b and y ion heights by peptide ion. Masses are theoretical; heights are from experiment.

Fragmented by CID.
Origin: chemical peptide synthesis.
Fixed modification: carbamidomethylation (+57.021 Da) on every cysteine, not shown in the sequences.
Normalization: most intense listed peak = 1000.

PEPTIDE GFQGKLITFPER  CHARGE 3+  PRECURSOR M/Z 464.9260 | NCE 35
'175.119','10' = y1
'201.111','100' = y3++
'205.097','190' = b2
'274.645','170' = y4++
'304.162','30' = y2
'316.182','10' = b6++
'325.169','210' = y5++
'333.156','100' = b3
'372.724','340' = b7++
'381.711','50' = y6++
'401.214','1000' = y3
'423.248','340' = b8++
'496.782','300' = b9++
'502.300','10' = y8++
'518.272','50' = b5
'530.811','820' = y9++
'545.308','10' = b10++
'548.283','380' = y4
'594.840','800' = y10++
'631.356','110' = b6
'649.330','480' = y5
'744.440','250' = b7
'845.488','100' = b8
'992.556','30' = b9

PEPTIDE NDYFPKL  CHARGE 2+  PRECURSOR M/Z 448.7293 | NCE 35
'132.102','20' = y1
'230.077','510' = b2
'260.197','60' = y2
'334.194','60' = y5++
'357.250','570' = y3
'383.182','50' = b6++
'391.708','20' = y6++
'393.140','420' = b3
'504.318','580' = y4
'540.209','190' = b4
'637.262','20' = b5
'667.381','1000' = y5
'765.357','70' = b6
'782.408','60' = y6

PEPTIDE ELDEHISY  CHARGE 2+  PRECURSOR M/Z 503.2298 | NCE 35
'182.081','1000' = y1
'243.134','54' = b2
'269.113','589' = y2
'382.197','232' = y3
'412.693','179' = b7++
'438.709','36' = y7++
'487.203','36' = b4
'519.256','125' = y4
'624.262','18' = b5
'648.299','89' = y5
'737.346','125' = b6
'763.326','303' = y6
'824.378','232' = b7

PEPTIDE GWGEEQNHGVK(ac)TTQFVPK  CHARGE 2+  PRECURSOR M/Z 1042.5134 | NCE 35
'343.234','40' = y3
'430.172','40' = b4
'498.202','30' = b9++
'545.319','30' = y9++
'559.215','30' = b5
'618.361','40' = y5
'632.789','50' = b11++
'642.359','20' = y11++
'683.313','20' = b12++
'687.273','40' = b6
'699.380','30' = y12++
'719.409','80' = y6
'733.837','90' = b13++
'763.410','30' = y13++
'797.866','110' = b14++
'801.316','50' = b7
'820.456','210' = y7
'827.931','120' = y14++
'871.400','170' = b15++
'892.452','110' = y15++
'920.934','480' = b16++
'920.963','250' = y16++
'938.375','310' = b8
'969.461','90' = b17++
'990.562','310' = y8
'995.397','70' = b9
'1014.003','90' = y17++
'1089.630','60' = y9
'1094.465','260' = b10
'1146.652','500' = y10
'1264.571','240' = b11
'1283.711','210' = y11
'1365.618','70' = b12
'1397.754','150' = y12
'1466.666','90' = b13
'1525.812','30' = y13
'1594.724','100' = b14
'1654.855','20' = y14
'1741.793','190' = b15
'1840.861','1000' = b16

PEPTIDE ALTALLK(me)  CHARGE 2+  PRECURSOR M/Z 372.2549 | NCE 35
'161.128','20' = y1
'185.128','350' = b2
'274.213','30' = y2
'280.194','40' = y5++
'286.176','80' = b3
'336.736','20' = y6++
'357.213','40' = b4
'387.297','50' = y3
'458.334','110' = y4
'470.297','20' = b5
'559.381','1000' = y5
'583.381','20' = b6

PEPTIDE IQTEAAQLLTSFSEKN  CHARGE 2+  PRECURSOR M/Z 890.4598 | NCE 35
'261.156','30' = y2
'343.198','40' = b3
'390.198','60' = y3
'472.240','40' = b4
'477.230','290' = y4
'543.277','50' = b5
'583.806','30' = y10++
'614.314','130' = b6
'624.299','270' = y5
'654.843','10' = y12++
'711.331','680' = y6
'742.373','190' = b7
'769.888','80' = y14++
'812.378','1000' = y7
'824.433','100' = b15++
'833.918','50' = y15++
'855.457','350' = b8
'925.463','630' = y8
'968.541','400' = b9
'1038.547','440' = y9
'1069.589','210' = b10
'1156.621','70' = b11
'1166.605','360' = y10
'1237.642','340' = y11
'1303.689','80' = b12
'1308.679','240' = y12
'1390.721','40' = b13
'1437.722','120' = y13
'1519.764','100' = b14
'1538.770','390' = y14

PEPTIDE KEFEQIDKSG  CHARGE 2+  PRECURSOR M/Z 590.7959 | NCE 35
'258.145','60' = b2
'291.166','280' = y3
'388.693','80' = y7++
'405.213','150' = b3
'406.193','260' = y4
'509.764','60' = b8++
'519.277','140' = y5
'526.748','100' = y9++
'534.256','200' = b4
'553.280','660' = b9++
'647.336','150' = y6
'662.314','130' = b5
'775.398','570' = b6
'776.378','310' = y7
'890.425','1000' = b7
'923.447','370' = y8
'1018.520','430' = b8
'1052.490','360' = y9

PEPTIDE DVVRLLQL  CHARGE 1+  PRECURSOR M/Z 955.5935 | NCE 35
'314.171','20' = b3
'470.272','110' = b4
'583.356','40' = b5
'642.430','30' = y5
'696.440','90' = b6
'741.498','60' = y6
'824.499','240' = b7
'840.567','1000' = y7

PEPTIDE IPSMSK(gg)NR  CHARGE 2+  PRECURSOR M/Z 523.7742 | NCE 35
'211.144','20' = b2
'289.162','10' = y2
'298.176','20' = b3
'418.706','40' = y6++
'429.217','20' = b4
'467.232','1000' = y7++
'516.249','80' = b5
'531.300','20' = y3
'618.332','100' = y4
'749.372','40' = y5
'836.404','140' = y6
'933.457','30' = y7

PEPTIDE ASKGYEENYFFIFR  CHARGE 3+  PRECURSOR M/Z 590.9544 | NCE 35
'175.119','20' = y1
'291.674','80' = y4++
'322.187','260' = y2
'365.208','210' = y5++
'383.174','20' = b7++
'435.271','490' = y3
'440.196','110' = b8++
'446.739','130' = y6++
'503.761','40' = y7++
'507.256','10' = b5
'521.727','420' = b9++
'568.282','40' = y8++
'582.340','1000' = y4
'632.803','10' = y9++
'636.299','10' = b6
'668.796','290' = b11++
'714.335','20' = y10++
'725.338','200' = b12++
'729.408','640' = y5
'765.341','170' = b7
'798.872','60' = b13++
'806.893','60' = y12++
'850.409','20' = y13++
'879.384','180' = b8
'892.472','120' = y6
'1042.448','140' = b9
'1189.516','30' = b10

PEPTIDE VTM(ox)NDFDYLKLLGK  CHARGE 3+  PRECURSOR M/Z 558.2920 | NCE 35
'201.123','100' = b2
'204.134','250' = y2
'279.702','30' = y5++
'317.218','160' = y3
'417.776','20' = y7++
'430.302','370' = y4
'475.289','350' = y8++
'548.824','70' = y9++
'606.337','150' = y10++
'622.287','40' = b10++
'663.359','220' = y11++
'671.481','80' = y6
'678.829','80' = b11++
'724.297','70' = b6
'735.371','40' = b12++
'736.876','1000' = y12++
'763.882','30' = b13++
'787.400','940' = y13++
'839.324','10' = b7
'949.572','10' = y8
'1002.387','40' = b8
'1325.710','10' = y11
'1356.650','10' = b11

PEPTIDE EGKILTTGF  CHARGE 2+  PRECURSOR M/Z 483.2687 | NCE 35
'166.086','910' = y1
'214.629','30' = b4++
'223.108','390' = y2
'315.166','50' = b3
'321.695','20' = b6++
'324.155','460' = y3
'372.219','20' = b7++
'390.237','70' = y7++
'400.729','920' = b8++
'418.747','360' = y8++
'425.203','1000' = y4
'428.250','100' = b4
'538.287','210' = y5
'541.334','150' = b5
'642.382','140' = b6
'651.371','160' = y6
'743.430','100' = b7
'779.466','20' = y7
'800.451','430' = b8
'836.488','60' = y8